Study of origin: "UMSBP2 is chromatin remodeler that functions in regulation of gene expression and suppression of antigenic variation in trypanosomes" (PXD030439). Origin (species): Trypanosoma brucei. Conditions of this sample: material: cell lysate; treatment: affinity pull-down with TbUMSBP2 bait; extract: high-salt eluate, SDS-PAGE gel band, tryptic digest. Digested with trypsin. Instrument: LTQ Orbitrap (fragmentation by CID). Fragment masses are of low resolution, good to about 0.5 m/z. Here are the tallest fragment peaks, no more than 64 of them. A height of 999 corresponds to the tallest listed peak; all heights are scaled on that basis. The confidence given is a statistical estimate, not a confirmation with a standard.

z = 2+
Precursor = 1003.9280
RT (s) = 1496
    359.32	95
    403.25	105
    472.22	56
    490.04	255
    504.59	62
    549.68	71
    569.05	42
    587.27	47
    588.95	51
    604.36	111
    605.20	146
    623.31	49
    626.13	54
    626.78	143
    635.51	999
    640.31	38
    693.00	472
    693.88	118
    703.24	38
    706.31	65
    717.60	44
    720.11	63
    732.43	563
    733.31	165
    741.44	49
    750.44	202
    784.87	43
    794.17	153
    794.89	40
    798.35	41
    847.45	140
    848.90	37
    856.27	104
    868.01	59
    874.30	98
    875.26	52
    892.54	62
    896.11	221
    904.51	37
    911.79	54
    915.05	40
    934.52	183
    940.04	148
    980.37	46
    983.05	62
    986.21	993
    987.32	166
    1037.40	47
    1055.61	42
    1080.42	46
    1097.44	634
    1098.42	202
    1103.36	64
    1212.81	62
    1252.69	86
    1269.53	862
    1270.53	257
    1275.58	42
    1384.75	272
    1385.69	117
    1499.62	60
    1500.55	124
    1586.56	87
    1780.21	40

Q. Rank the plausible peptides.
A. ESGFSDDGDYSDKNMIAR - near certain, 99%

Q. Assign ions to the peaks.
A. {"359.32": "y3 +IAR", "604.36": "y5 +NM", "732.43": "y6 +K", "847.45": "y7 +D", "934.52": "y8 +S", "1097.44": "y9 +Y", "1269.53": "y11 +GD", "635.51": "y11²⁺", "1384.75": "y12 +D", "693.00": "y12²⁺", "1586.56": "y14 +SD", "794.17": "y14²⁺", "896.11": "y16²⁺ +GF", "623.31": "b6", "1275.58": "b12", "472.22": "y4-H2O", "587.27": "y5-NH3", "1080.42": "y9-NH3", "1252.69": "y11-NH3", "741.44": "y13-H2O²⁺", "784.87": "y14-H2O²⁺", "403.25": "b4-H2O", "605.20": "b6-H2O", "720.11": "b7-H2O", "1500.55": "b14-NH3", "490.04": "y4 or b5-H2O", "750.44": "y13²⁺ or b14-H2O²⁺", "733.31": "y6 isotope", "1098.42": "y9 isotope", "1270.53": "y11 isotope", "1385.69": "y12 isotope"}

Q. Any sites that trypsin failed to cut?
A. 1 found, after K13.

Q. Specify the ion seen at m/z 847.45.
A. The m/z 847.45 peak is y7, meaning the last 7 residues (DKNMIAR), charge 1+.

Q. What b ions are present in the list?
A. b6 and b12.

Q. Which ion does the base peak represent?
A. The peak at m/z 635.51 is the ion y11²⁺, which here means the last 11 residues (GDYSDKNMIAR), charge 2+.